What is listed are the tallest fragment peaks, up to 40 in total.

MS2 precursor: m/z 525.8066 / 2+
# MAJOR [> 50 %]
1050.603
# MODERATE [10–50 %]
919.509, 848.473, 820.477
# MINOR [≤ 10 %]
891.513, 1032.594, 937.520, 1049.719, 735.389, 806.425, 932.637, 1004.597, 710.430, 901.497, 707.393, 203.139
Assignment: [-17.0265]-QTKTRHLAL, 99%
Modifications: cyclisation to pyroglutamate on the N-terminus
Molecular formula: C46H79N15O13
Theoretical neutral mass: 1049.5982 Da
Explained intensity: 89%
Bonds covered: 4 of 8
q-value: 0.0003
Protein: Structural maintenance of chromosomes protein 1A (SMC1A, Q14683)
Neutral mass: 1049.599 Da
Residues the ladder does not order: Q1-K3, T4-H6
Fragment assignments:
- 203.139: y2
- 707.393: a6
- 710.430: y6
- 735.389: b6
- 820.477: a7
- 848.473: b7
- 891.513: a8
- 901.497: b8-H2O
- 919.509: b8
- 1050.603: prec

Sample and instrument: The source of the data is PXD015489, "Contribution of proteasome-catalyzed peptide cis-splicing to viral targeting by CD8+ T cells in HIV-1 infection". The material is from Homo sapiens. Experimental condition: strain: C8166; material: T cell line cells; treatment: HIV-1 IIIB infection; extract: HLA class I-bound peptides (W6/32 immunoprecipitation). No protease was added before measurement. Mass spectrometer used: Orbitrap Fusion Lumos.